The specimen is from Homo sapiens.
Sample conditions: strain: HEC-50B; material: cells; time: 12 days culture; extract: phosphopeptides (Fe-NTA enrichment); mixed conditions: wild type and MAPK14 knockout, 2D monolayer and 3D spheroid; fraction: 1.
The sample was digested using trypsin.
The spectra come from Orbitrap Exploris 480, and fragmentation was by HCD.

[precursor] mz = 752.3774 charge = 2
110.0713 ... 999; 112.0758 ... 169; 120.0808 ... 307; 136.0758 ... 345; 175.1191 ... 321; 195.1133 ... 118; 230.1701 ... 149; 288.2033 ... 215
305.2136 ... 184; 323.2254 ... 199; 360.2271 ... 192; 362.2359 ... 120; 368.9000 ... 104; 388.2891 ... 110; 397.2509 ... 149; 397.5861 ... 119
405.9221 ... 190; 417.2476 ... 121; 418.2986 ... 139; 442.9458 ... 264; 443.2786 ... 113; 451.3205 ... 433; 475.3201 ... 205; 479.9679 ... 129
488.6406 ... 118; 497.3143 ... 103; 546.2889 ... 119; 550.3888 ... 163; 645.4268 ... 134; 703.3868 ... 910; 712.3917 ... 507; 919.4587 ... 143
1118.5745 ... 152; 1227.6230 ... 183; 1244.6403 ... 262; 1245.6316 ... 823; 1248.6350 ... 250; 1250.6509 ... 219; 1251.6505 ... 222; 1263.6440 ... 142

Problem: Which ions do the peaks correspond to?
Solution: y_1 +R = 175.1191, y_2 +I = 288.2033, y_3 +E = 417.2476, y_4 +E = 546.2889, y_7 +MIE = 919.4587, b_1 +(+304.21)-L = 418.2986, b_7-H3PO4 = 1118.5745, precursor-H3PO4 2+ = 703.3868, intact tag = 305.2136

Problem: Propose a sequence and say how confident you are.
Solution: (+304.21)-LS(+79.97)MIEEEIR (secure)

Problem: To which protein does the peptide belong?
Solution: PALM2-AKAP2 fusion protein (PALM2AKAP2, Q9Y2D5), residues 950 to 958.